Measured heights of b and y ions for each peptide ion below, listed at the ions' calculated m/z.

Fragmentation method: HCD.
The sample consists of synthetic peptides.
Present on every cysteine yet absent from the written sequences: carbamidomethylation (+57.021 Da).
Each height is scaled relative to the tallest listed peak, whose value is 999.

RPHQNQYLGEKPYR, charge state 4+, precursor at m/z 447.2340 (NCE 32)
[175.119,442] (y1+)
[218.121,205] (y3++)
[254.161,582] (b2+)
[260.143,84] (b4++)
[282.169,55] (y4++)
[317.164,102] (b5++)
[338.182,76] (y2+)
[375.201,129] (y6++)
[381.194,460] (b6++)
[385.205,77] (y9+++)
[391.220,171] (b3+)
[408.535,44] (b10+++)
[431.743,106] (y7++)
[435.235,999] (y3+)
[462.725,258] (b7++)
[511.592,368] (y12+++)
[513.274,222] (y8++)
[519.267,185] (b8++)
[519.279,185] (b4+)
[547.778,158] (b9++)
[563.330,122] (y4+)
[577.304,167] (y9++)
[612.299,70] (b10++)
[633.322,138] (b5+)
[634.325,189] (y10++)
[698.354,87] (y11++)
[749.394,244] (y6+)
[761.380,82] (b6+)
[862.478,53] (y7+)

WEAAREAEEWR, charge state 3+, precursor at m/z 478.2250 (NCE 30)
[175.119,88] (y1+)
[316.129,22] (b2+)
[361.198,98] (y2+)
[458.203,4] (b4+)
[488.236,17] (y7++)
[490.241,58] (y3+)
[523.754,104] (y8++)
[559.273,716] (y9++)
[619.283,37] (y4+)
[623.794,999] (y10++)
[690.321,35] (y5+)
[819.363,37] (y6+)
[943.427,7] (b8+)
[1072.469,6] (b9+)

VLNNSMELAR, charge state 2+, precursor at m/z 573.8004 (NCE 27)
[175.119,51] (y1+)
[213.160,367] (b2+)
[246.156,74] (y2+)
[327.203,77] (b3+)
[359.240,80] (y3+)
[410.703,11] (y7++)
[441.246,24] (b4+)
[467.724,108] (y8++)
[488.283,135] (y4+)
[524.266,135] (y9++)
[528.278,27] (b5+)
[619.323,213] (y5+)
[659.318,4] (b6+)
[706.355,273] (y6+)
[788.361,7] (b7+)
[820.398,293] (y7+)
[934.441,999] (y8+)
[972.482,4] (b9+)
[1047.525,77] (y9+)

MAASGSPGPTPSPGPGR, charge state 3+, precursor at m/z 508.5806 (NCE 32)
[175.119,194] (y1+)
[203.085,988] (b2+)
[242.137,60] (y5++)
[274.122,387] (b3+)
[329.193,149] (y3+)
[334.180,66] (y7++)
[361.154,81] (b4+)
[386.215,355] (y4+)
[433.230,157] (y9++)
[461.741,97] (y10++)
[483.267,253] (y5+)
[505.208,82] (b6+)
[510.267,999] (y11++)
[553.783,94] (y12++)
[570.299,131] (y6+)
[582.294,60] (y13++)
[625.810,60] (y14++)
[659.282,151] (b8+)
[661.328,81] (y15++)
[667.352,821] (y7+)
[768.400,68] (y8+)
[865.453,221] (y9+)
[922.474,214] (y10+)
[1019.527,350] (y11+)

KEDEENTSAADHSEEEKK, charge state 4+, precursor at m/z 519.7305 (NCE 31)
[147.113,117] (y1+)
[275.208,106] (y2+)
[373.172,35] (b3+)
[381.847,45] (y10+++)
[404.250,38] (y3+)
[410.858,31] (y11+++)
[423.677,93] (b7++)
[443.717,108] (y7++)
[501.230,85] (y8++)
[502.214,256] (b4+)
[536.749,431] (y9++)
[572.267,890] (y10++)
[615.784,999] (y11++)
[631.257,217] (b5+)
[662.336,42] (y5+)
[666.307,220] (y12++)
[723.329,84] (y13++)
[745.300,179] (b6+)
[749.368,81] (y6+)
[886.427,39] (y7+)
[1001.453,51] (y8+)

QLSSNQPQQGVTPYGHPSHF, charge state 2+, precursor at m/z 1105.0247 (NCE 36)
[242.150,199] (b2+)
[303.145,648] (y2+)
[329.182,159] (b3+)
[390.177,307] (y3+)
[487.230,999] (y4+)
[530.257,139] (b5+)
[681.310,434] (y6+)
[941.426,989] (y8+)
[1042.474,489] (y9+)
[1198.564,281] (y11+)
[1551.734,433] (y14+)

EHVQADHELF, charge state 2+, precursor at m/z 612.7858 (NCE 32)
[166.086,190] (y1+)
[267.109,999] (b2+)
[279.170,148] (y2+)
[366.172,360] (y6++)
[366.177,360] (b3+)
[409.183,672] (b7++)
[473.704,670] (b8++)
[494.236,68] (b4+)
[530.246,105] (b9++)
[545.272,82] (y4+)
[548.265,72] (y9++)
[565.273,34] (b5+)
[660.299,41] (y5+)
[680.300,524] (b6+)
[731.336,81] (y6+)
[817.359,143] (b7+)
[859.394,95] (y7+)
[946.401,100] (b8+)
[958.463,226] (y8+)

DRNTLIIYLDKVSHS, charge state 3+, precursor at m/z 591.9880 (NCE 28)
[106.050,40] (y1+)
[243.109,117] (y2+)
[272.135,13] (b2+)
[279.156,82] (y5++)
[300.659,103] (b5++)
[330.141,119] (y3+)
[336.669,59] (y6++)
[357.201,147] (b6++)
[393.211,155] (y7++)
[413.743,152] (b7++)
[429.209,115] (y4+)
[474.743,335] (y8++)
[487.226,122] (b4+)
[495.274,88] (b8++)
[531.285,165] (y9++)
[551.816,18] (b9++)
[557.304,313] (y5+)
[587.827,39] (y10++)
[600.310,577] (b5+)
[672.331,450] (y6+)
[713.394,999] (b6+)
[722.912,35] (b12++)
[766.428,130] (b13++)
[785.415,405] (y7+)
[826.478,625] (b7+)
[834.957,26] (b14++)
[948.479,430] (y8+)
[989.541,232] (b8+)
[1061.563,130] (y9+)
[1102.625,30] (b9+)
[1174.647,21] (y10+)
[1217.652,52] (b10+)